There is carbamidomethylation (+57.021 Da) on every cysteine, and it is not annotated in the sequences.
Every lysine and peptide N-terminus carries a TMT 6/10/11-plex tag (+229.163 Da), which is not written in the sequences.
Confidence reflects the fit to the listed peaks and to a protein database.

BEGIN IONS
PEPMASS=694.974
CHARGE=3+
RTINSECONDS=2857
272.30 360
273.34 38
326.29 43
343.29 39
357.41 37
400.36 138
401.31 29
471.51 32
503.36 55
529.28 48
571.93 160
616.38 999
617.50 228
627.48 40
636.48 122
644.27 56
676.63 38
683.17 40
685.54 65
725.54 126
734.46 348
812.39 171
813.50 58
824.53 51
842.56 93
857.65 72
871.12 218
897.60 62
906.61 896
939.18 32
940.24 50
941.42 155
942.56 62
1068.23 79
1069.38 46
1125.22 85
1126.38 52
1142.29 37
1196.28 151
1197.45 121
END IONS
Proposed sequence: DSAIPVESDT(+79.97)DDEGAPR (confidence 0.65); alternatively DSAIPVES(+79.97)DTDDEGAPR (confidence 0.35)
Localization is not certain.
Protein match: 60S ribosomal export protein NMD3 (NMD3, Q96D46)
Location: 461-477
Species: Homo sapiens
Neutral mass: 2081.900 Da
Assigned peaks under the best match:
  272.30 y2 +PR
  343.29 y3 +A
  400.36 y4 +G
  529.28 y5 +E
  644.27 y6 +D
  940.24 y8 +T(+79.97)D
  1142.29 y10 +SD
  571.93 y10^2+
  636.48 y11^2+ +E
  734.46 y13^2+ +PV
  503.36 b3 +DSA
  616.38 b4 +I
  812.39 b6 +PV
  941.42 b7 +E
  842.56 b13^2+
  871.12 b14^2+ +G
  906.61 b15^2+ +A
  326.29 y3-NH3
  725.54 y13-H2O^2+
  857.65 b15-H3PO4^2+
  897.60 b15-H2O^2+
  401.31 y4 iso1
  617.50 b4 iso1
  813.50 b6 iso1
  942.56 b7 iso1

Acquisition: Organism: Homo sapiens. Recorded for this sample: strain: HEK293T; material: cells; extract: phosphopeptide enrichment (Fe-NTA); fraction: 1. Digestion was done with trypsin. Instrument: Orbitrap Fusion Lumos (fragmentation by CID). Fragment m/z values are accurate only to about 0.5.